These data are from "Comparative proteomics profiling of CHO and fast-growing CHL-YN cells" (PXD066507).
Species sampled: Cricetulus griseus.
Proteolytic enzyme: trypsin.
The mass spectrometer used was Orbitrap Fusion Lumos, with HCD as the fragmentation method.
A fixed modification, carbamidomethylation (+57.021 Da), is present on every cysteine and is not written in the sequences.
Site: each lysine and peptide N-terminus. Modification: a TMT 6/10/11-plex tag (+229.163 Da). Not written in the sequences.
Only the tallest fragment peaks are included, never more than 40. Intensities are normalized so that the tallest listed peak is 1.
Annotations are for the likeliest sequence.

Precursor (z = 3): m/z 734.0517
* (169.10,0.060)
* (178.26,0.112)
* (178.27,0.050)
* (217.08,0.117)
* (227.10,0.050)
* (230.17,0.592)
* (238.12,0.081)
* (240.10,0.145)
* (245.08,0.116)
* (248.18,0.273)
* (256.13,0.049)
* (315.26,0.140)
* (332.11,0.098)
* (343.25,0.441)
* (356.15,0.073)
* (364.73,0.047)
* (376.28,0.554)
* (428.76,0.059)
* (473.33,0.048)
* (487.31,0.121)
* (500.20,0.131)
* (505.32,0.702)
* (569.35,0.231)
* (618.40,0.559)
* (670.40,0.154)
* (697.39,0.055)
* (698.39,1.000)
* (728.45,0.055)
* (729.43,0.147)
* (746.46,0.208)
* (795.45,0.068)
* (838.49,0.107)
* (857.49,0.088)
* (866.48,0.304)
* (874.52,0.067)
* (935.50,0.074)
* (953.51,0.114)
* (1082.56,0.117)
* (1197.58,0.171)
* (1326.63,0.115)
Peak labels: 376.28 = y1+ +K; 505.32 = y2+ +E; 618.40 = y3+ +L; 746.46 = y4+ +Q; 874.52 = y5+ +Q; 343.25 = b1+ +L; 569.35 = b3+ +PE; 698.39 = b4+ +E; 795.45 = b5+ +P; 866.48 = b6+ +A; 953.51 = b7+ +S; 1082.56 = b8+ +E; 1197.58 = b9+ +D; 1326.63 = b10+ +E; 487.31 = y2-H2O+; 728.45 = y4-H2O+; 729.43 = y4-NH3+; 364.73 = y4-H2O++; 857.49 = y5-NH3+; 428.76 = y5-H2O++; 935.50 = b7-H2O+; 315.26 = a1+; 670.40 = a4+; 838.49 = a6+; 169.10 = int. PA; 217.08 = int. SE; 227.10 = int. PE; 238.12 = int. PAS-H2O; 245.08 = int. ED; 256.13 = int. PAS; 332.11 = int. SED; 356.15 = int. PEE; 500.20 = int. PASED; 230.17 = tag ion
Best match: LPEEPASEDEQQLEK
Estimated probability: 99%
Runners-up: -
Molecular formula: C89[13C]8H156N20[15N]2O35
Precursor mass error: +0.9 ppm
Bonds covered: 13 of 14
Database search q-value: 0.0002
Observed mass: 2199.133 Da
Order not fixed by the main ion series: P2-E3